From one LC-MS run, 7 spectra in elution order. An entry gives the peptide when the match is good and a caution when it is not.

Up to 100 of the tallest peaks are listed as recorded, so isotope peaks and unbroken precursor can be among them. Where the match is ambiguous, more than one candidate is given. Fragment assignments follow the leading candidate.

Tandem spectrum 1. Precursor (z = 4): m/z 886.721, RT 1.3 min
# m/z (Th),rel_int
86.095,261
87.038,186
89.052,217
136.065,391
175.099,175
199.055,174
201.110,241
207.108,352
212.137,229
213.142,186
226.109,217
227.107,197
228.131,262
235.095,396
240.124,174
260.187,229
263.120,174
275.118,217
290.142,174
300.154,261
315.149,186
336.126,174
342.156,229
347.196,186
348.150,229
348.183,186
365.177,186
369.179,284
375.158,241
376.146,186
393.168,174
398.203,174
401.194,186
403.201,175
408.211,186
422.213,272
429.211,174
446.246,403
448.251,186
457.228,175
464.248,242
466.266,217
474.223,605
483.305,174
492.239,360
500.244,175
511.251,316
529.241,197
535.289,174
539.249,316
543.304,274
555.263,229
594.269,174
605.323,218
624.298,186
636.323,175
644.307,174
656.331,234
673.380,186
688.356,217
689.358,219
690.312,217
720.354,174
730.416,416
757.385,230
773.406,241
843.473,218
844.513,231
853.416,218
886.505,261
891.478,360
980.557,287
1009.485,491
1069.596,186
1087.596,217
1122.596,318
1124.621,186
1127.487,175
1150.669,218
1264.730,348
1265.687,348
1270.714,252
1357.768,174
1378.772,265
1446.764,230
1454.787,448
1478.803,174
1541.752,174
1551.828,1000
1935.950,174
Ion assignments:
673.380 → y6+
730.416 → y7+ +G
980.557 → y9+ +HL
1150.669 → y11+ +GI
1265.687 → y12+ +N(+0.98)
1378.772 → y13+ +L
1069.596 → y21++
492.239 → b5+
605.323 → b6+ +I
1009.485 → b10+
1124.621 → y22-H2O++
688.356 → b7-H2O+
464.248 → a5+
86.095 → imm(L/I)
Possible peptides: {"AYASVITTSDVAVQSGSLSNLTLN(+0.98)GIHLGNIADIK": "80%"}
Observed mass: 3542.855 Da

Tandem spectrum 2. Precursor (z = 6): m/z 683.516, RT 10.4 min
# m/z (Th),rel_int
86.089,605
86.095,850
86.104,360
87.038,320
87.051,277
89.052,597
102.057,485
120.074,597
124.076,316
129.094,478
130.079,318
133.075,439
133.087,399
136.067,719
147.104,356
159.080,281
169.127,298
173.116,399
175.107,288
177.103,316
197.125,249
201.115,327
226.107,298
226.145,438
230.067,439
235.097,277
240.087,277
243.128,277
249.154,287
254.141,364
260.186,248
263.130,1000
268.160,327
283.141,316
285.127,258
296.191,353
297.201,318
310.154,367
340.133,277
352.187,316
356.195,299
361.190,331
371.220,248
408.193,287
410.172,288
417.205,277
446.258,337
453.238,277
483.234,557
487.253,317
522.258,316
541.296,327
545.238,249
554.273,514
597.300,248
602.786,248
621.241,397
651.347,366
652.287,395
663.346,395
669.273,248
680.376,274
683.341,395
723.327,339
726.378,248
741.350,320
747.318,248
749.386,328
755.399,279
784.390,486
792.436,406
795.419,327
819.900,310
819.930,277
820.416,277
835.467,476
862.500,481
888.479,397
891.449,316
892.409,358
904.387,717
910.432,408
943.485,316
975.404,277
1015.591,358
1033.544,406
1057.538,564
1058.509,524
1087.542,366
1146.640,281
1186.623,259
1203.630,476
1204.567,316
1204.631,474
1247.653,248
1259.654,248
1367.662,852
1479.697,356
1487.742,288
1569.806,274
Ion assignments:
795.419 → y6+
1057.538 → y8+ +DF
1204.567 → y9+ +F
602.786 → y9++
1367.662 → y10+ +Y
784.390 → y12++ +SI
819.900 → y13++ +A
1247.653 → y33+++
741.350 → b6+
1487.742 → y26-NH3++
723.327 → b6-H2O+
892.409 → b8-NH3+
1087.542 → b10-H2O+
1186.623 → b11-H2O+
102.057 → a1+
86.095 → imm(L/I)
Possible peptides: {"EEPKQEPAPVVEEKPAVESGTIIASIYFDFDKYEIK": "60%"}
Observed mass: 4095.052 Da

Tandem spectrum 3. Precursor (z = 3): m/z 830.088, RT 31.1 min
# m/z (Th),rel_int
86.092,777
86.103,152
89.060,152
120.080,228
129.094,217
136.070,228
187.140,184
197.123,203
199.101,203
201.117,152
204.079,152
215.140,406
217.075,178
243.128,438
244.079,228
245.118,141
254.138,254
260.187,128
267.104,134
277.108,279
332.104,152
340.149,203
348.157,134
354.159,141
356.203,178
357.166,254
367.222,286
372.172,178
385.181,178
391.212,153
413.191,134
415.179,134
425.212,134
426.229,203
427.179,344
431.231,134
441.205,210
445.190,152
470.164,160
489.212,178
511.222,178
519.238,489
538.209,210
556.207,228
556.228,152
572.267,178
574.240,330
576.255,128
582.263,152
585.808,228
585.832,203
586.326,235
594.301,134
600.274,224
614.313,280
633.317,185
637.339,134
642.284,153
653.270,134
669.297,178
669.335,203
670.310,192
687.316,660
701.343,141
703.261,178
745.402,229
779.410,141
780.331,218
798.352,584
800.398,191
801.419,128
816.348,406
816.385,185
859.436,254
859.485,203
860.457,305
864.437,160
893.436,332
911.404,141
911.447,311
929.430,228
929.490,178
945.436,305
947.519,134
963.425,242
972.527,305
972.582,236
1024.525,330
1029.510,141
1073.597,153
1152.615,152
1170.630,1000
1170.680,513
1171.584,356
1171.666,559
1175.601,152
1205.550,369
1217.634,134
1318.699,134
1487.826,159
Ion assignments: no ion series assigned
Possible peptides: unassigned
Observed mass: 2487.242 Da

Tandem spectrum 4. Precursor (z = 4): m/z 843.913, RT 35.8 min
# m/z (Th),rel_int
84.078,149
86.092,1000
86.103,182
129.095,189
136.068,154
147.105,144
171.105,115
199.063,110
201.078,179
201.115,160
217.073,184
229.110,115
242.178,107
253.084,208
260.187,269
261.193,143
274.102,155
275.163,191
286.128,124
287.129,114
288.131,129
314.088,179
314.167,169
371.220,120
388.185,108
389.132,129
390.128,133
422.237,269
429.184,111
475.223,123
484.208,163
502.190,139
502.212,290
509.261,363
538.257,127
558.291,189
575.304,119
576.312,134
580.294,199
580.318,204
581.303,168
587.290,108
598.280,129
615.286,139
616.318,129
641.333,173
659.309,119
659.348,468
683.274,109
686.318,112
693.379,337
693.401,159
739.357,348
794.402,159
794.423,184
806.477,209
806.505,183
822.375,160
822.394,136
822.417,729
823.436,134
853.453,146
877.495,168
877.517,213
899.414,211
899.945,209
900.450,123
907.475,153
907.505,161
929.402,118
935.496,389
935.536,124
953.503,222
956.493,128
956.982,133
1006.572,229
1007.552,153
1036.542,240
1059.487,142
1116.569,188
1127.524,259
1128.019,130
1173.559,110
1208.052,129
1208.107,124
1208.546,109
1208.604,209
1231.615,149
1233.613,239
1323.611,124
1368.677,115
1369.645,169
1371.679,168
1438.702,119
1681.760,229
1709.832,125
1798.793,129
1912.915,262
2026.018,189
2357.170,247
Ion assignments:
422.237 → y4+
580.318 → y6+ +AS
693.401 → y7+ +I
806.477 → y8+ +L
877.517 → y9+ +A
1006.572 → y10+ +E
558.291 → b5+
659.348 → b6+ +T
822.417 → b7+ +Y
935.496 → b8+ +I
1036.542 → b9+ +T
1208.604 → b11+ +GD
1323.611 → b12+ +D
1681.760 → b15+ +DKD
1127.524 → b21++
641.333 → b6-H2O+
907.505 → a8+
274.102 → internal TGD
389.132 → internal TGDD
1128.019 → b21++ 13C
Possible peptides: {"(+57.02)-RVSSATYITGDDDKDLASADDIEALIASFGAK": "35%"}
Observed mass: 3371.623 Da

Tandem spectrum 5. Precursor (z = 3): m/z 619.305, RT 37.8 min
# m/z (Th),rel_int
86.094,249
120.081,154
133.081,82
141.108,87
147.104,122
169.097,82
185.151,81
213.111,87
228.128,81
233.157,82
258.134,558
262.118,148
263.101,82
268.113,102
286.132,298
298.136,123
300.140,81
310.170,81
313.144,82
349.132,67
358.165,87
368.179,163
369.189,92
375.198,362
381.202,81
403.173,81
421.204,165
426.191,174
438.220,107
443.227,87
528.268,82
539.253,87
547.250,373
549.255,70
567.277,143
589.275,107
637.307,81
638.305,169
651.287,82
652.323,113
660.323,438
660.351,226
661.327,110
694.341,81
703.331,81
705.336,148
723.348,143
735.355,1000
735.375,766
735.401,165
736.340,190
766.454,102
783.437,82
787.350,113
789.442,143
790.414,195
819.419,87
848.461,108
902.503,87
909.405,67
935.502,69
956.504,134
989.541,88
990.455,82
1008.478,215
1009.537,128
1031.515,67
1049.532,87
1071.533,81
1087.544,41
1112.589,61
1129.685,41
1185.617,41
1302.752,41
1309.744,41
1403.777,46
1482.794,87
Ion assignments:
310.170 → y2+ +YK
567.277 → y4+ +EQ
638.305 → y5+ +A
735.375 → y6+ +P
848.461 → y7+ +I
1049.532 → y9+ +NS
547.250 → b4+
660.323 → b5+ +L
1008.478 → b8+ +FNS
421.204 → y3-NH3+
1031.515 → y9-H2O+
990.455 → b8-H2O+
86.094 → imm(L/I)
120.081 → imm(F)
661.327 → b5+ 13C
Possible peptides: {"(+57.02)-DIFNLFNSIPAEQYK": "75%"}
Observed mass: 1854.893 Da

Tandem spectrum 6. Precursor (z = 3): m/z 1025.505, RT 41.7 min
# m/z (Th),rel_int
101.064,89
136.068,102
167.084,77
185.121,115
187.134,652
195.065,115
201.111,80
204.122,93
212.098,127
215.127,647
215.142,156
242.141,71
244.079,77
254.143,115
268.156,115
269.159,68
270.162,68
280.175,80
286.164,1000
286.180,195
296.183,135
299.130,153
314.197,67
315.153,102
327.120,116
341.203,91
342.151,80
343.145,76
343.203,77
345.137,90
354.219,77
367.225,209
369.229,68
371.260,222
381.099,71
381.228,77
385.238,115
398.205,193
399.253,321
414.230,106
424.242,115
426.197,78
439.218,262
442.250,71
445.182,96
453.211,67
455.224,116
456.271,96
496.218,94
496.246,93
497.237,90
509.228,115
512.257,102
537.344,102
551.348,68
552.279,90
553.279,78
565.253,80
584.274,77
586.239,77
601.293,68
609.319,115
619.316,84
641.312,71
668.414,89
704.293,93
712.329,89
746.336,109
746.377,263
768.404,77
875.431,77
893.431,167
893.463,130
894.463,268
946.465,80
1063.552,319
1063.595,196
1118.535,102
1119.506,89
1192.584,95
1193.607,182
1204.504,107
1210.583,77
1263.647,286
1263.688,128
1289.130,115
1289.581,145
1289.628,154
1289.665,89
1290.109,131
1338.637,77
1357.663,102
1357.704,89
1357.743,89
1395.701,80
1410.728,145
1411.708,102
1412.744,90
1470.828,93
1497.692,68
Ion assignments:
439.218 → y3+ +YEK
746.377 → y5+ +H(+57.02)I
893.463 → y6+ +F
1063.552 → y8+ +GI
1192.584 → y9+ +E
1263.647 → y10+ +A
1410.728 → y11+ +F
1338.637 → y23++
215.142 → b2+ +TI
286.180 → b3+ +A
399.253 → b4+ +L
875.431 → y6-H2O+
537.344 → b6-H2O+
Possible peptides: {"TIALVGLGDQDTYSETFAEGIFH(+57.02)IYEK": "20%", "TIALVGLGDQDTYSETFAEGIFHIYE(+57.02)K": "15%"}
Too few site-determining ions to place the modification firmly.
Observed mass: 3073.493 Da

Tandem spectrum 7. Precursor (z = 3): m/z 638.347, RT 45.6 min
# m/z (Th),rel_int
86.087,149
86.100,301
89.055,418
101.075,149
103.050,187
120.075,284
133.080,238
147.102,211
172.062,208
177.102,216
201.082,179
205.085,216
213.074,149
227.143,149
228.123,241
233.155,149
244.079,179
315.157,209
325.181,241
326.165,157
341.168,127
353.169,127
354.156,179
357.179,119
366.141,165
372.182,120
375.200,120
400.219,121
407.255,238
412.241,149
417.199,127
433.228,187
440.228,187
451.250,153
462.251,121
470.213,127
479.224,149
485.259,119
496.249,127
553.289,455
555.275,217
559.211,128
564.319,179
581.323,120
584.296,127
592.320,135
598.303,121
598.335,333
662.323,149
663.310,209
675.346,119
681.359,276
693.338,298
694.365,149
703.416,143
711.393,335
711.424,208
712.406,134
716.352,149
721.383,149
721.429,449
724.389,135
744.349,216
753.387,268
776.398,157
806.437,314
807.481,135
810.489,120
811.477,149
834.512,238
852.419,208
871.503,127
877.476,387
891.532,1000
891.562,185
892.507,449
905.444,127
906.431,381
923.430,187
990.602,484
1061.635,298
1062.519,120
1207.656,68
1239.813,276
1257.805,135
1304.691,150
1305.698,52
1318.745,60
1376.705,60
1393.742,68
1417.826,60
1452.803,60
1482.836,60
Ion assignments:
721.429 → y6+
834.512 → y7+ +L
891.532 → y8+ +G
990.602 → y9+ +V
1061.635 → y10+ +A
1417.826 → y13+ +LN(+0.98)Q
871.503 → y17++
496.249 → b6+
852.419 → b9+ +LN(+0.98)Q
703.416 → y6-H2O+
366.141 → b5-NH3+
479.224 → b6-NH3+
592.320 → b7-NH3+
905.444 → b10-H2O+
906.431 → b10-NH3+
1062.519 → b12-NH3+
1376.705 → b15-NH3+
357.179 → internal LN(+0.98)Q
Possible peptides: {"GNPGGLLN(+0.98)QAVGLSNLFIK": "60%", "GNPGGLLNQ(+0.98)AVGLSNLFIK": "15%", "GN(+0.98)PGGLLNQAVGLSNLFIK": "10%"}
Too few site-determining ions to place the modification firmly.
Observed mass: 1912.019 Da

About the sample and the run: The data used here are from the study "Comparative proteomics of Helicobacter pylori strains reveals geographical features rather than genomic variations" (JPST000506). The study profiles the whole proteomes of 7 Helicobacter pylori strains by LC-MS/MS. It searches the data against a non-redundant tryptic peptide database built from 52 sequenced H. pylori genomes, so that strains without a sequenced genome can also be analysed. Strains are clustered by proteome profile and compared with genome-based clustering, and phosphorylation sites are identified. Experimental condition: organism: Helicobacter pylori. The proteins were cleaved with trypsin.